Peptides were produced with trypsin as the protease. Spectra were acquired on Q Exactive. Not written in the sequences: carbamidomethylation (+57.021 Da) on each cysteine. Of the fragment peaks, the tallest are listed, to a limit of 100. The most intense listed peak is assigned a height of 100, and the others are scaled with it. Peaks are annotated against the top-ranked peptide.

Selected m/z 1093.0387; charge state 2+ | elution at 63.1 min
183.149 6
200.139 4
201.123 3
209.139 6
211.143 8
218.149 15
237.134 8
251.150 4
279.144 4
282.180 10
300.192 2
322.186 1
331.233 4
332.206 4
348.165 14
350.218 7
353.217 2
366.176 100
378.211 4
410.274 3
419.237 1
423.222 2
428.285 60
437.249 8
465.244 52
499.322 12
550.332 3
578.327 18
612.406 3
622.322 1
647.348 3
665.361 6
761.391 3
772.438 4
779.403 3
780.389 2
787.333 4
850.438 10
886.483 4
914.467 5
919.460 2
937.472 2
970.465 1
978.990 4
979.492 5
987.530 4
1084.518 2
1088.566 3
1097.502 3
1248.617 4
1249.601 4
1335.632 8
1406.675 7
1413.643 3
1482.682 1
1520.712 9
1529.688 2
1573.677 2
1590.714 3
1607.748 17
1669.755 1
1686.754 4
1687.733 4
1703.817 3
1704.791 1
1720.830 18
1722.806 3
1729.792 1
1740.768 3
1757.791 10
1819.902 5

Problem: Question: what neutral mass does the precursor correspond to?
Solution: Multiplying (m/z − 1.00728) by 2 gives a neutral mass of 2184.063 Da.

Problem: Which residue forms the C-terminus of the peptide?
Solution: Residue: lysine (K).

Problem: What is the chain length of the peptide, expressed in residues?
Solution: Number of residues: 20.

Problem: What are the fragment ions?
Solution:
mz,ion
218.149,y2
331.233,y3
428.285,y4
499.322,y5
612.406,y6
772.438,y7
886.483,y8
987.530,y9
1088.566,y10
1335.632,y12
1406.675,y13
1520.712,y14
1607.748,y15
1720.830,y16
1819.902,y17
978.990,y18 2+
366.176,b3
465.244,b4
578.327,b5
665.361,b6
779.403,b7
850.438,b8
937.472,b9
1097.502,b10
1413.643,b13
1573.677,b14
787.333,b14 2+
1686.754,b15
1757.791,b16
200.139,y2-H2O
410.274,y4-H2O
1590.714,y15-NH3
1703.817,y16-NH3
970.465,y18-NH3 2+
348.165,b3-H2O
647.348,b6-H2O
761.391,b7-H2O
919.460,b9-H2O
1740.768,b16-NH3
201.123,a2
437.249,a4
550.332,a5
1729.792,a16
1084.518,prec-NH3 2+
183.149,internal PL-CO
209.139,internal HV-CO
211.143,internal PL
237.134,internal HV
251.150,internal IH
282.180,internal LAP
300.192,internal VLS
350.218,internal IHV
353.217,internal APLA
979.492,y18 2+ M+1

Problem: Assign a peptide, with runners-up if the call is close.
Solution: DIHVLSNASCTTNCLAPLAK
Conf.: 0.99

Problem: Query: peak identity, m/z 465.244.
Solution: The signal at m/z 465.244 is annotated b4: the first 4 residues (DIHV), charge 1+.

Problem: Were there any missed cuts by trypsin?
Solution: It has none.

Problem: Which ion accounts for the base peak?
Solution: m/z 366.176 is b3: the first 3 residues (DIH), charge 1+.

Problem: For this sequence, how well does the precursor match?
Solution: m/z calculated: 1093.0406. Resulting error: -1.8 ppm.